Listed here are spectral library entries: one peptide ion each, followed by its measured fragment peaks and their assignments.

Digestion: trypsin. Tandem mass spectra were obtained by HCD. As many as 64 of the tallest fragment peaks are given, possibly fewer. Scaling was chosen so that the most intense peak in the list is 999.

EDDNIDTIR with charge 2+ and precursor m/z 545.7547
110.072 793
120.081 365
127.087 150
129.103 999
130.087 257
136.076 780
141.103 127
143.119 105
147.113 471
157.134 81
158.093 103 y1-NH3
169.098 152
169.134 390
171.114 100
175.120 700 y1
181.062 92
183.150 185
186.124 786
195.089 144
197.129 249
199.072 121
214.119 158
214.155 103
227.068 135 b2-H2O
233.129 186
244.167 92
249.098 122
260.198 358
261.124 164
266.125 104
288.205 159 y2
342.178 177
375.238 87
389.253 265 y3
411.115 98
432.248 117
444.219 116
465.235 199
486.269 90 y4-H2O
504.280 661 y4
514.261 80
607.285 127
608.373 84
617.366 198 y5
633.323 249
670.266 114
714.383 86 y6-NH3
721.406 87
731.405 148 y6
733.338 500
745.425 87
746.409 397
827.403 144
832.409 332
846.434 133 y7
850.443 250
856.453 105
857.440 155
874.466 429
929.462 114
963.531 82
974.474 86
983.523 129
1045.512 105
ID confidence: confident